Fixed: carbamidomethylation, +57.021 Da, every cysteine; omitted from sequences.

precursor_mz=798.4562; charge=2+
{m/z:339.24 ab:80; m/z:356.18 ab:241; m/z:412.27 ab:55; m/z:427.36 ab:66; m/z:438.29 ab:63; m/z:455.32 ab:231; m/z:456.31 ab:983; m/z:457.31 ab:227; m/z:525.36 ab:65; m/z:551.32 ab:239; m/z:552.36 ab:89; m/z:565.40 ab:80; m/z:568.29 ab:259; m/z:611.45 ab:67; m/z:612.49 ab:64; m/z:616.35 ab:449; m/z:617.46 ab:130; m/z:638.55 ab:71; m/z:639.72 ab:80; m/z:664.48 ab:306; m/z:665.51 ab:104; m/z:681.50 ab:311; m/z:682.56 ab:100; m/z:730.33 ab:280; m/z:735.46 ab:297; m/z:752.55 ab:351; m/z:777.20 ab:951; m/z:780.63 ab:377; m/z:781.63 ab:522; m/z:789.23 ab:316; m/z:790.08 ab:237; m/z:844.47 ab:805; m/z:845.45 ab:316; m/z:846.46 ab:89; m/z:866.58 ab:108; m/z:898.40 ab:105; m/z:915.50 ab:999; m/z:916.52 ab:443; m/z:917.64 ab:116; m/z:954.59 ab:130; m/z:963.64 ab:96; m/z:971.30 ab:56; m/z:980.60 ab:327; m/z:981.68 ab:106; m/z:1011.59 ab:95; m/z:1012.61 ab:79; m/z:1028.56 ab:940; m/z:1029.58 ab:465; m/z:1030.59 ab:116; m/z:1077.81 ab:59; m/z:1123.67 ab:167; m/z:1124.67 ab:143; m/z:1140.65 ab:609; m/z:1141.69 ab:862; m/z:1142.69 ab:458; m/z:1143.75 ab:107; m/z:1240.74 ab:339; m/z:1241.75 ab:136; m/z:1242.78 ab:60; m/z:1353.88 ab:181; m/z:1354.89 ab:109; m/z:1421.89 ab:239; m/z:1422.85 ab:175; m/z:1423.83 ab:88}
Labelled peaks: 456.31 (y4), 616.35 (y5), 730.33 (y6), 844.47 (y7), 915.50 (y8), 1028.56 (y9), 1141.69 (y10), 1240.74 (y11), 1353.88 (y12), 356.18 (b3), 455.32 (b4), 568.29 (b5), 681.50 (b6), 752.55 (b7), 866.58 (b8), 980.60 (b9), 1140.65 (b10), 1421.89 (b13), 898.40 (y8-NH3), 1011.59 (y9-NH3), 339.24 (b3-NH3), 551.32 (b5-NH3), 664.48 (b6-NH3), 735.46 (b7-NH3), 963.64 (b9-NH3), 1123.67 (b10-NH3), 427.36 (a4), 789.23 (p-H2O^2), 457.31 (y4 M+1), 552.36 (b5-NH3 M+1), 617.46 (y5 M+1), 665.51 (b6-NH3 M+1), 682.56 (b6 M+1), 845.45 (y7 M+1), 916.52 (y8 M+1), 981.68 (b9 M+1), 1029.58 (y9 M+1), 1142.69 (y10 M+1), 1241.75 (y11 M+1), 1354.89 (y12 M+1), 1422.85 (b13 M+1)
Candidates, best first:
#1 AK[+43.0058]LVILANNCPALR [weak, 60%]
#2 [+43.0058]-AKLVILANNCPALR [very weak, 30%]
Positional isomers that this scan does not fully resolve.
Precursor neutral mass: 1594.898 Da

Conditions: Species in the dataset: Homo sapiens and Mus musculus. Sample details: method: CID, ion trap MS/MS peak list (MaxQuant). Protein digestion was performed with trypsin. Fragment tolerance: 0.5 m/z.